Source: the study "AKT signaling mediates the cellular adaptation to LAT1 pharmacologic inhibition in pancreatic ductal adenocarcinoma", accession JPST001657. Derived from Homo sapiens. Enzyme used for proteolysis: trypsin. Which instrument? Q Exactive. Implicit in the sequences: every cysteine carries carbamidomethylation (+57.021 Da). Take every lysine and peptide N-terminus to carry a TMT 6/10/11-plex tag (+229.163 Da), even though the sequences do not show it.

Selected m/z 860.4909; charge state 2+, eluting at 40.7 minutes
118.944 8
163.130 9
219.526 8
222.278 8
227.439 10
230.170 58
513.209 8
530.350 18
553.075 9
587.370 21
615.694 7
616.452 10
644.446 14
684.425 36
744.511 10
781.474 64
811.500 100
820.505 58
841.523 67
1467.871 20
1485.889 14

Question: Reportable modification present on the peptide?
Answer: The answer is yes: phosphorylation on S4.

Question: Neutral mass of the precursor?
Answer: (m/z − 1.00728) × 2 = 1718.967 Da.

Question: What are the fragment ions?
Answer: 530.350 -> y3 +PGK, 587.370 -> y4 +G, 684.425 -> y5 +P, 781.474 -> y6 +P, 644.446 -> b2 +GK, 841.523 -> b4-H3PO4, 616.452 -> a2, 744.511 -> a3, 811.500 -> parent-H3PO4 2+, 230.170 -> whole tag

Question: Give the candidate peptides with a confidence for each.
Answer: GKQS[Phospho]PPGPGK (confidence 0.99)

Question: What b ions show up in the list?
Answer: b2.

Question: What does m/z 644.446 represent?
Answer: The ion b2 gives the peak at m/z 644.446; it corresponds to the first 2 residues (GK), charge 1+.